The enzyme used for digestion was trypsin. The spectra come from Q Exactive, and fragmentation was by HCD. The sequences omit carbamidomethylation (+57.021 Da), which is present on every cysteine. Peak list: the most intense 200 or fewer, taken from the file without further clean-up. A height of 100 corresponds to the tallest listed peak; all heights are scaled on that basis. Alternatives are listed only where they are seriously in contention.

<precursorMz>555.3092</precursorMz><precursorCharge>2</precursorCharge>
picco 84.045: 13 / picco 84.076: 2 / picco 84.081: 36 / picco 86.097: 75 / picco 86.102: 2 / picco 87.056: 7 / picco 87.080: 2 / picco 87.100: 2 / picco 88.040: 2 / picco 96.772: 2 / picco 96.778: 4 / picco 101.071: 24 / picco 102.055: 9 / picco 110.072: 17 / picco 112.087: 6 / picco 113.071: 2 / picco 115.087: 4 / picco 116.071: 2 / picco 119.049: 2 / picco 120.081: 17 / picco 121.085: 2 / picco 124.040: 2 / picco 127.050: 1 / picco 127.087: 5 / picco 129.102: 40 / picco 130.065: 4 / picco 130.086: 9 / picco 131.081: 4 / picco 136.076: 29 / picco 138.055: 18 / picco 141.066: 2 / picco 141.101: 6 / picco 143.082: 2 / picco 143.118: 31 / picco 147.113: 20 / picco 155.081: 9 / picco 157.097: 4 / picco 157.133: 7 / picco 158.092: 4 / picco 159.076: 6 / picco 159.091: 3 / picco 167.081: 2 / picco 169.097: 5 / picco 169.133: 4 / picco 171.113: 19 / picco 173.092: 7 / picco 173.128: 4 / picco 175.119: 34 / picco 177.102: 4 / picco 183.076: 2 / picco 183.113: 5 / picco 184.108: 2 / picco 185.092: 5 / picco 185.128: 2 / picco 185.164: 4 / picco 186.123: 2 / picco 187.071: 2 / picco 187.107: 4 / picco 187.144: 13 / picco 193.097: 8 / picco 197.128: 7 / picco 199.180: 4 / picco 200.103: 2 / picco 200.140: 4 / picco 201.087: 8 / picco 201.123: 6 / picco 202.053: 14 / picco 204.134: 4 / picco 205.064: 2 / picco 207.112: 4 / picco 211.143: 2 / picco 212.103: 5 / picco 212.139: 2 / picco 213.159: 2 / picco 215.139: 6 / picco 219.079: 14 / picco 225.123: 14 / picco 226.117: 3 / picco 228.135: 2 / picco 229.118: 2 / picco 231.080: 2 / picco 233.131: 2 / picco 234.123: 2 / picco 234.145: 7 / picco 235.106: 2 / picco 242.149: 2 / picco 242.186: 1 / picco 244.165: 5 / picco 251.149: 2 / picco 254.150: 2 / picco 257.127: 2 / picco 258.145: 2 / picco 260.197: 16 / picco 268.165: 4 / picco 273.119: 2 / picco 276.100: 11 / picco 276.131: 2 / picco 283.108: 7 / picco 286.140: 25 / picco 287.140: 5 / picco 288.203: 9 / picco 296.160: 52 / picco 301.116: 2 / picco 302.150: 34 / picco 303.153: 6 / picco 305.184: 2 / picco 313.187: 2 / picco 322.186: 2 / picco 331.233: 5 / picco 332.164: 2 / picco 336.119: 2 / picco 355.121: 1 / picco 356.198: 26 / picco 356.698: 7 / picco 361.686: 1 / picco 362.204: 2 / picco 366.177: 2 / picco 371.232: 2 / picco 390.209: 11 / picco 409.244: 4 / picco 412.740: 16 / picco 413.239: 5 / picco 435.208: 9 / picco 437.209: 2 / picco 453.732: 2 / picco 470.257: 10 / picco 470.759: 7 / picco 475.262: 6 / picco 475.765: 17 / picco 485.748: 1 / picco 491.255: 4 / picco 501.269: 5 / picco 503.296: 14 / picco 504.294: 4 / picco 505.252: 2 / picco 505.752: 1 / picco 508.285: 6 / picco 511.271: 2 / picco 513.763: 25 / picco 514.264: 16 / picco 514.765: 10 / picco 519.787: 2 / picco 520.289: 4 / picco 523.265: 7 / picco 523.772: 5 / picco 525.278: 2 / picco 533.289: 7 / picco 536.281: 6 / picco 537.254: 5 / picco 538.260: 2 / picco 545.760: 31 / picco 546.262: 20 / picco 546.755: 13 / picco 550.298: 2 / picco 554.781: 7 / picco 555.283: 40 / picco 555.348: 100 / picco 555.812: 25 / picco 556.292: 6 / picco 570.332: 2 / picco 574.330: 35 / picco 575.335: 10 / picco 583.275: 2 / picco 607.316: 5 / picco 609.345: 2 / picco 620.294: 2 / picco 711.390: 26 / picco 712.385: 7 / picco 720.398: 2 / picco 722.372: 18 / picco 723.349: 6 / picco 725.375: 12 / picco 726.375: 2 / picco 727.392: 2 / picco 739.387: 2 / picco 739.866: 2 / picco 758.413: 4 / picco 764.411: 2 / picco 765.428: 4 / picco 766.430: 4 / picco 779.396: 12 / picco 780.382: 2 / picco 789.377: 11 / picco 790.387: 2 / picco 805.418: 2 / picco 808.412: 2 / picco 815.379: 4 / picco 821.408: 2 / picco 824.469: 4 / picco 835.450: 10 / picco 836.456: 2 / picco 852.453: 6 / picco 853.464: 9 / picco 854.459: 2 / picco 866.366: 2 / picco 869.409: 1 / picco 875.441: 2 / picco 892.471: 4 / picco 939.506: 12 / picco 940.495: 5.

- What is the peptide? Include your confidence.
  #1 AVDLHALSQR, probability 99%

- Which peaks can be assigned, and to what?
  [(175.119, "y1"), (390.209, "y3"), (503.296, "y4"), (574.330, "y5"), (711.390, "y6"), (356.198, "y6++"), (824.469, "y7"), (412.740, "y7++"), (939.506, "y8"), (470.257, "y8++"), (519.787, "y9++"), (171.113, "b2"), (286.140, "b3"), (536.281, "b5"), (607.316, "b6"), (720.398, "b7"), (158.092, "y1-NH3"), (511.271, "y9-NH3++"), (143.118, "a2"), (258.145, "a3"), (508.285, "a5"), (322.186, "int(LHA)"), (366.177, "int(DLH)"), (84.045, "immonium Q-NH3"), (86.097, "immonium L/I"), (88.040, "immonium D"), (101.071, "immonium Q"), (110.072, "immonium H"), (112.087, "immonium R-NH3"), (356.698, "y6++ isotope"), (413.239, "y7++ isotope"), (470.759, "y8++ isotope"), (575.335, "y5 isotope")]

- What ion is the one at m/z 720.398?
  The signal at m/z 720.398 is annotated b7: the first 7 residues (AVDLHAL), charge 1+.

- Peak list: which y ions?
  y1, y3, y4, y5, y6, y7, y8 and y9.